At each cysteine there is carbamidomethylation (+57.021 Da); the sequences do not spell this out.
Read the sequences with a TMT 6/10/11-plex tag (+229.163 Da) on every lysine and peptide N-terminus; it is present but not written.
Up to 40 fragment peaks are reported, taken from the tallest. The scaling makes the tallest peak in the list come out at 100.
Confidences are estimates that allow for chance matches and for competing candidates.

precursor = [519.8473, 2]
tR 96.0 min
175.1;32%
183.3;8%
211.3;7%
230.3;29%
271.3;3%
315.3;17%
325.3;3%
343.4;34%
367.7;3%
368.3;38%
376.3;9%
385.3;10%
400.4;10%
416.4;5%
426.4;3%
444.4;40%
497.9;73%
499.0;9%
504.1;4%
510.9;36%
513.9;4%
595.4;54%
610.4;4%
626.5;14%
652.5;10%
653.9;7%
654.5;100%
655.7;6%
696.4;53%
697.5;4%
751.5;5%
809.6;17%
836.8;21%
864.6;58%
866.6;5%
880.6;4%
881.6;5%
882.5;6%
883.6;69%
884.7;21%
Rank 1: LTPLPIR [0.99]
Mods: only the fixed ones
Chemical formula: C46[13C]4H88N11[15N]O11
Monoisotopic mass: 1037.6800 Da
Error: +0.0 ppm
Explained intensity: 61%
Backbone bonds with an ion: 5 of 6
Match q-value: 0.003
Organism: Paratrimastix pyriformis
Peak annotations:
y1 175.1
y3 385.3
y5 595.4
y6 696.4
b1 343.4
b2 444.4
b4 654.5
b5 751.5
b6 864.6
y2-NH3 271.3
y3-NH3 368.3
b2-H2O 426.4
a1 315.3
a2 416.4
a4 626.5
prec-H2O^2+ 510.9
b4 13C 655.7
y6 13C 697.5

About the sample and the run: The sample was obtained from Paratrimastix pyriformis. Conditions of this sample: material: cells; tmt channels: differential centrifugation subcellular fractions (LOPIT). Digestion was done with trypsin. Tandem mass spectra were obtained on Orbitrap Fusion by means of CID fragmentation. Fragment m/z values are accurate only to about 0.5.